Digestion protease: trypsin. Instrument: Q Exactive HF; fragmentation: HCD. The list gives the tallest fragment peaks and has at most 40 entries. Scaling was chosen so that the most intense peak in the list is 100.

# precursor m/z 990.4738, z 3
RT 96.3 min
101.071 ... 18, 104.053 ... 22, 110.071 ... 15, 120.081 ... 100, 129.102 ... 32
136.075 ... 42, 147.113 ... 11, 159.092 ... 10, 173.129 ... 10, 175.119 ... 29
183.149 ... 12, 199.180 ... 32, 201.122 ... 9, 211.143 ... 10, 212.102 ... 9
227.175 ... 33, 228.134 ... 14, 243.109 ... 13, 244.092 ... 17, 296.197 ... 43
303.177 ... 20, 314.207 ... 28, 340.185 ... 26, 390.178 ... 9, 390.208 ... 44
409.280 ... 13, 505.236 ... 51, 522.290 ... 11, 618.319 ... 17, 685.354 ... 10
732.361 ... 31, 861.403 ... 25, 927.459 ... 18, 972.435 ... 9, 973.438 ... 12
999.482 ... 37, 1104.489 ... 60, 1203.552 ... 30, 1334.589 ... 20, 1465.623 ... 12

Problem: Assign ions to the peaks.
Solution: immonium F at 120.081, y9 at 1104.489, y4 at 505.236, y3 at 390.208, b3-H2O at 296.197, immonium Y at 136.075, b2 at 227.175, a2 at 199.180, y6 at 732.361, y10 at 1203.552, y1 at 175.119, b3 at 314.207, internal-PLE at 340.185, y7 at 861.403, immonium M at 104.053, y11 at 1334.589, y2 at 303.177, immonium Q at 101.071, y5 at 618.319, internal-DQ at 244.092, internal-NI at 228.134, b4-H2O at 409.280, internal-NQ at 243.109, internal-LP-CO at 183.149, immonium W at 159.092, internal-LP at 211.143, internal-LS-CO at 173.129, internal-LS at 201.122, y8-NH3 at 972.435, internal-NQF at 390.178

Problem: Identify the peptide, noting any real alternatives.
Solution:
1) LLSLPLEYWNQFMMVDQENIDSQR (secure)